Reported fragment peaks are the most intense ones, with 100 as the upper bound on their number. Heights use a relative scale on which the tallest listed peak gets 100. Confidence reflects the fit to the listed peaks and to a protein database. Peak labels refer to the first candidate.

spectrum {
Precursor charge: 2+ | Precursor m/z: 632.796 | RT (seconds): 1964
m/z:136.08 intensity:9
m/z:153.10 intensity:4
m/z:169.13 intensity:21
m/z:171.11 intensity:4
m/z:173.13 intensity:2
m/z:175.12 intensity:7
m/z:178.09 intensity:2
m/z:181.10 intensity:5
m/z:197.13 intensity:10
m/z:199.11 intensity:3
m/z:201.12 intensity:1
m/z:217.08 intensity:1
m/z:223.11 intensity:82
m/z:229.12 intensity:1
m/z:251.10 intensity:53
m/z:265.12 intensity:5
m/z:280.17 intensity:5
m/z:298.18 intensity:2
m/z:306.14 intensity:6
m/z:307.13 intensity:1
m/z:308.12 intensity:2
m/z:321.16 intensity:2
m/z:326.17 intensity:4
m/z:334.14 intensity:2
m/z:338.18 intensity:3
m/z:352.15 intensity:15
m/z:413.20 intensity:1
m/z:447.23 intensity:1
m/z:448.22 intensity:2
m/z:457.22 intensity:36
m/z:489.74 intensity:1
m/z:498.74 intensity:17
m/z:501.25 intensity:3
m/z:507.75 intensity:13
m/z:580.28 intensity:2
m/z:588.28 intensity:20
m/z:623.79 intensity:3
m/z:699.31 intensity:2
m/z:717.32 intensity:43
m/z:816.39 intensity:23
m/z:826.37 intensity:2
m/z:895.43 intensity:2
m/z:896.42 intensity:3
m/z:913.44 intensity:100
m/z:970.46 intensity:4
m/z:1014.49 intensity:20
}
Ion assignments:
m/z 136.08: immonium Y
m/z 169.13: internal PV-CO
m/z 171.11: internal TP-CO
m/z 175.12: y1
m/z 181.10: internal TP-H2O
m/z 197.13: internal PV
m/z 199.11: internal TP
m/z 201.12: internal VE-CO
m/z 217.08: internal ES
m/z 223.11: a2
m/z 229.12: internal VE
m/z 251.10: b2
m/z 265.12: internal YT
m/z 280.17: internal TPV-H2O
m/z 298.18: internal TPV
m/z 321.16: y2-NH3
m/z 326.17: internal PVE
m/z 334.14: b3-H2O
m/z 338.18: y2
m/z 352.15: b3
m/z 413.20: internal PVES
m/z 448.22: y7-H2O^2+
m/z 457.22: y7^2+
m/z 498.74: y8-H2O^2+
m/z 501.25: y3
m/z 507.75: y8^2+
m/z 580.28: y9-H2O^2+
m/z 588.28: y4
m/z 623.79: precursor-H2O^2+
m/z 699.31: y5-H2O
m/z 717.32: y5
m/z 816.39: y6
m/z 895.43: y7-H2O
m/z 896.42: y7-NH3
m/z 913.44: y7
m/z 1014.49: y8
Candidate peptides:
* SYTPVESYYR (prob. 0.99)
Molecular formula: C58H81N13O19
Monoisotopic mass: 1263.5772 Da
Bond coverage: 8 of 9
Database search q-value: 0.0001
From protein: Type I site-specific deoxyribonuclease chain R (sll8049, Q6ZE43)
Location: 513-522
Species: Synechocystis sp.

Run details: The biological material was derived from Synechocystis sp. PCC 6803 substr. GT-I. Conditions of this sample: strain: PCC 6803 substrain GT-I; material: cells; medium: BG-11; setting: turbidostat photobioreactor, artificial day-night light regime, 7% CO2. The enzyme used for digestion was trypsin. These are HCD spectra acquired on Q Exactive HF.